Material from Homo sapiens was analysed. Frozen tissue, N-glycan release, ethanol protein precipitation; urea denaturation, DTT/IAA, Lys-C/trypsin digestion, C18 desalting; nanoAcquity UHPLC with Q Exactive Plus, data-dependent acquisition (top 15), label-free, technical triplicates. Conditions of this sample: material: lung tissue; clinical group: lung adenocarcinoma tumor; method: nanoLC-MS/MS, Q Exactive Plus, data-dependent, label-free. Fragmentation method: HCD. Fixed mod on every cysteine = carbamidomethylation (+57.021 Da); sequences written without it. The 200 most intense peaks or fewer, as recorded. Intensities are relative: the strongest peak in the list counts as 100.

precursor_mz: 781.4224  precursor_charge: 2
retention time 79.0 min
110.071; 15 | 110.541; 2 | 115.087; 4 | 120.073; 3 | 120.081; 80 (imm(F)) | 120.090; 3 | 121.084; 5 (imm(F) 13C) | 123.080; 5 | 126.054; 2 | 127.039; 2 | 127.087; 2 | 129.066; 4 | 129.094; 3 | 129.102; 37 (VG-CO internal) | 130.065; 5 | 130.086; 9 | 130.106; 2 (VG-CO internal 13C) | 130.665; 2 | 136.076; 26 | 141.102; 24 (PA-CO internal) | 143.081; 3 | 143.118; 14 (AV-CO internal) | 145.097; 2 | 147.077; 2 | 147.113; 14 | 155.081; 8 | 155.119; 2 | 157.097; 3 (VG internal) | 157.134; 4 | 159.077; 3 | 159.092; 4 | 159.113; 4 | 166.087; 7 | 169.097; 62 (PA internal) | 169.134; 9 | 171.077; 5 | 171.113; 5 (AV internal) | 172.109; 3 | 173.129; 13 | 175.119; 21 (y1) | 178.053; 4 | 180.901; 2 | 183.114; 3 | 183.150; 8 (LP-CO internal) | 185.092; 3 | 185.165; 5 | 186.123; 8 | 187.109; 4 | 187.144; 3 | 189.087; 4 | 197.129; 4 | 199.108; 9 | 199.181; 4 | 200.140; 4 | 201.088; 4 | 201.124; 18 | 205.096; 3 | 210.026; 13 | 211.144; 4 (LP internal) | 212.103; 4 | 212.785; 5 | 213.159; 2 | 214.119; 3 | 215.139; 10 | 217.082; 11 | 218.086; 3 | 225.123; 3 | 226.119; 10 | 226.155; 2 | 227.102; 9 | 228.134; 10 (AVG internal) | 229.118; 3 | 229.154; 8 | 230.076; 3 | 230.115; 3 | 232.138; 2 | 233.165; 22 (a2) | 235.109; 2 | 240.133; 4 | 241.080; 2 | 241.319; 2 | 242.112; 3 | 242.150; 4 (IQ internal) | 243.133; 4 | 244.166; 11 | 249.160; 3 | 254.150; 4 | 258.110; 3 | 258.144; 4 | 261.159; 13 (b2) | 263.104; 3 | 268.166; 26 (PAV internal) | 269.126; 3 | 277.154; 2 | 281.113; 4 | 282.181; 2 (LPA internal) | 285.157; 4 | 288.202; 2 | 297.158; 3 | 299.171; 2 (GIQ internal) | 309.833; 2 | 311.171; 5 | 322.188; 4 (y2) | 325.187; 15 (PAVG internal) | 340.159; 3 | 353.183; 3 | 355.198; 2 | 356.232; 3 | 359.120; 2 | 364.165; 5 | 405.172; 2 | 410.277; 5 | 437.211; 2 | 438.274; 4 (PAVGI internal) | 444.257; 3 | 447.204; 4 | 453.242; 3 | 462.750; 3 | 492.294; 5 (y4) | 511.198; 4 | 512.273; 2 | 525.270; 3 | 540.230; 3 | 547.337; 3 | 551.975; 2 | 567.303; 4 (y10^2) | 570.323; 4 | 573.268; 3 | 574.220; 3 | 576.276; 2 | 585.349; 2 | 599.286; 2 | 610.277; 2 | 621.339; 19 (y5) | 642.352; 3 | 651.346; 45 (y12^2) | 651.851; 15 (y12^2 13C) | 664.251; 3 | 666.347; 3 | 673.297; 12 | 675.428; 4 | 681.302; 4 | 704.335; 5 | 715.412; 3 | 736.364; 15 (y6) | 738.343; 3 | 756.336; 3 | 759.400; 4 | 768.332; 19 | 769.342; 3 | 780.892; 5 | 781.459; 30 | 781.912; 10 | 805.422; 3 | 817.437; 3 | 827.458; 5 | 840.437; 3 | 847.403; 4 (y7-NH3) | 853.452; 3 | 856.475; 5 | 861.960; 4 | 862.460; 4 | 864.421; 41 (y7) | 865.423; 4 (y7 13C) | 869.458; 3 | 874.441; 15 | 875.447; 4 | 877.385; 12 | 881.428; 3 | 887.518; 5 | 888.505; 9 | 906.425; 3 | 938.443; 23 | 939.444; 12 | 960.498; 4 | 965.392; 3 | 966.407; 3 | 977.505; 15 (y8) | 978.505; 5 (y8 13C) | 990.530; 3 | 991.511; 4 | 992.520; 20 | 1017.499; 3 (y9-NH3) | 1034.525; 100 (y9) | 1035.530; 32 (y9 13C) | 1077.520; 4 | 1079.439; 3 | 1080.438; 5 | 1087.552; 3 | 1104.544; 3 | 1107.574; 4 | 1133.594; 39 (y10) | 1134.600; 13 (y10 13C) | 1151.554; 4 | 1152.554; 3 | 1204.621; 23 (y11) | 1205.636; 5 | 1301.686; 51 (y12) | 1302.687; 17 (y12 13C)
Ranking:
1) FLPAVGIQDEGIFR: 99%
Mass error: +0.1 ppm; Bond coverage: 11 of 13; Source protein: Advanced glycosylation end product-specific receptor (AGER, Q15109); Position in protein: 85-98; Organism: Homo sapiens; Neutral mass: 1560.830 Da; Residues the ladder does not order: F1-L2, G11-I12